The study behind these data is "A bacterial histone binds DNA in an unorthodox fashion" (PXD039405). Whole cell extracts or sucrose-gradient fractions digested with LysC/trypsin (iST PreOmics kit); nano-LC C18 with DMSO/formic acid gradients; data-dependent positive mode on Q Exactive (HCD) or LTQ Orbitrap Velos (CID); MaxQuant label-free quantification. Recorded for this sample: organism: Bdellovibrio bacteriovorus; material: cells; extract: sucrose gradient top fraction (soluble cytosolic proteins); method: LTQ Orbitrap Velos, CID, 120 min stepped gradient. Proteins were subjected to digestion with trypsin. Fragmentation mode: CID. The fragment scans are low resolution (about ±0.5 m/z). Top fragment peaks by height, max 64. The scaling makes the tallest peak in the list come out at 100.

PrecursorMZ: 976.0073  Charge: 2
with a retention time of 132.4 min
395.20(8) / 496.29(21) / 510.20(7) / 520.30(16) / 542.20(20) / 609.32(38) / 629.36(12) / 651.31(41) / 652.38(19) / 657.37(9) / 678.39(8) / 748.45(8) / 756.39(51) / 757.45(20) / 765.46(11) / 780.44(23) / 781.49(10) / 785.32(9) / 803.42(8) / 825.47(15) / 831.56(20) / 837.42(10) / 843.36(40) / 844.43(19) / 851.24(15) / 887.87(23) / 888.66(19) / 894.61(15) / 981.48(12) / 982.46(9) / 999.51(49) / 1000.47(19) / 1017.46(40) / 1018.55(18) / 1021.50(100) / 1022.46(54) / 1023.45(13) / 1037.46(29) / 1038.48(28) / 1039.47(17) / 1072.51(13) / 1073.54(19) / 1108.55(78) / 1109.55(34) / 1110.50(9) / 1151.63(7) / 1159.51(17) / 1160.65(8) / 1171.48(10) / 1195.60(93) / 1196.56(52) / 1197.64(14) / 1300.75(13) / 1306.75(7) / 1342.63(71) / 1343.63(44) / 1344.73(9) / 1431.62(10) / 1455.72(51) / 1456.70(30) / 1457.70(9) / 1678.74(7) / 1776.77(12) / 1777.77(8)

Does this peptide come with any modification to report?
Negative.

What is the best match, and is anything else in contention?
VDPAILFSSSPGEMFVVR [near certain]

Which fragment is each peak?
520.30: y4
651.31: y5 +M
780.44: y6 +E
837.42: y7 +G
1021.50: y9 +SP
1108.55: y10 +S
1195.60: y11 +S
1342.63: y12 +F
1455.72: y13 +L
496.29: b5
609.32: b6 +L
756.39: b7 +F
843.36: b8 +S
1017.46: b10 +SS
1171.48: b12 +PG
1300.75: b13 +E
1431.62: b14 +M
1776.77: b17 +FVV
825.47: b8-18
999.51: b10-18
652.38: y5 isotope
757.45: b7 isotope
781.49: y6 isotope
844.43: b8 isotope
1000.47: b10-18 isotope
1018.55: b10 isotope
1022.46: y9 isotope
1109.55: y10 isotope
1196.56: y11 isotope
1343.63: y12 isotope
1456.70: y13 isotope
1777.77: b17 isotope